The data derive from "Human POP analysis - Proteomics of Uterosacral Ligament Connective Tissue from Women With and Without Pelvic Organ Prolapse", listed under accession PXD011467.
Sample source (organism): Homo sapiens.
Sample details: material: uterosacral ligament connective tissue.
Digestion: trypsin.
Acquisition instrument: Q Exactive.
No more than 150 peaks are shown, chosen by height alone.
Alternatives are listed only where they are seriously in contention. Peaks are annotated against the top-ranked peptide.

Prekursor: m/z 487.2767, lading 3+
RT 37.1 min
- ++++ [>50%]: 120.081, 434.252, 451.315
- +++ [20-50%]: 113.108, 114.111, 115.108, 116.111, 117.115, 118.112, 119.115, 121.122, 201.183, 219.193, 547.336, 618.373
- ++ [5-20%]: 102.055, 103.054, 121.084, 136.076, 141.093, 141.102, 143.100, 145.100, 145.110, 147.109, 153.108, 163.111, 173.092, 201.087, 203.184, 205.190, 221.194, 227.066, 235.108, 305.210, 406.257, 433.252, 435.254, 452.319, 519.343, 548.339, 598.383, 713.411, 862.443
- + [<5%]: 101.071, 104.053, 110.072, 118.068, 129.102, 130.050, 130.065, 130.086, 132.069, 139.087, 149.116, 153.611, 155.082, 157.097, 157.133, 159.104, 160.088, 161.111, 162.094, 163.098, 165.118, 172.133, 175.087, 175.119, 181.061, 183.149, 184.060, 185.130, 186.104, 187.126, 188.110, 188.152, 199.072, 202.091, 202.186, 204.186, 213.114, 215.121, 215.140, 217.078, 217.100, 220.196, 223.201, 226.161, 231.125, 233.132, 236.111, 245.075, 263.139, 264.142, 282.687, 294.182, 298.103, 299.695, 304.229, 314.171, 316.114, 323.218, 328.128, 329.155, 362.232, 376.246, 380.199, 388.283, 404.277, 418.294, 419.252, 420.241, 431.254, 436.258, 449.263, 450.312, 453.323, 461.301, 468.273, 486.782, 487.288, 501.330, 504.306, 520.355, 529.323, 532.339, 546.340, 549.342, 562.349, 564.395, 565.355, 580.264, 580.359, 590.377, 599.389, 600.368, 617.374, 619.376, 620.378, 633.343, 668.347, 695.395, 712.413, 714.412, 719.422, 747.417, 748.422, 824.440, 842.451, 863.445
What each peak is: {"451.32": "y1 +K[+304.2054]", "226.16": "y1(2+)", "598.38": "y2 +F", "299.70": "y2(2+)", "713.41": "y3 +D", "842.45": "y4 +Q[+0.9840]", "434.25": "b1 +[+304.2054]-E", "547.34": "b2 +I", "618.37": "b3 +A", "747.42": "b4 +Q[+0.9840]", "862.44": "b5 +D", "695.40": "y3-H2O", "824.44": "y4-H2O", "529.32": "b2-H2O", "600.37": "b3-H2O", "406.26": "a1", "519.34": "a2", "590.38": "a3", "719.42": "a4", "157.13": "internal-IA-CO", "173.09": "internal-AQ[+0.9840]-CO", "185.13": "internal-IA", "201.09": "internal-AQ[+0.9840]", "245.08": "internal-Q[+0.9840]D", "314.17": "internal-IAQ[+0.9840]", "316.11": "internal-AQ[+0.9840]D", "102.06": "imm E", "305.21": "tag ion", "113.11": "tag reporter", "114.11": "tag reporter", "115.11": "tag reporter", "116.11": "tag reporter", "117.12": "tag reporter", "118.11": "tag reporter", "119.12": "tag reporter", "121.12": "tag reporter", "202.09": "internal-AQ[+0.9840] isotope", "435.25": "b1 isotope", "436.26": "b1 2nd isotope", "452.32": "y1 isotope", "453.32": "y1 2nd isotope", "548.34": "b2 isotope", "549.34": "b2 2nd isotope", "599.39": "y2 isotope", "619.38": "b3 isotope", "620.38": "b3 2nd isotope", "714.41": "y3 isotope", "748.42": "b4 isotope", "863.45": "b5 isotope"}
Interpretation: [+304.2054]-EIAQ[+0.9840]DFK[+304.2054]
Certainty: 99%
Close rivals: none
Modified residues: an iTRAQ 8-plex tag on the N-terminus, deamidation on Q4 and an iTRAQ 8-plex tag on K7
Formula: C52[13C]14H106N14[15N]2O20
Intensity explained: 60%
Backbone bonds with an ion: 6 of 6
Precursor neutral mass: 1458.808 Da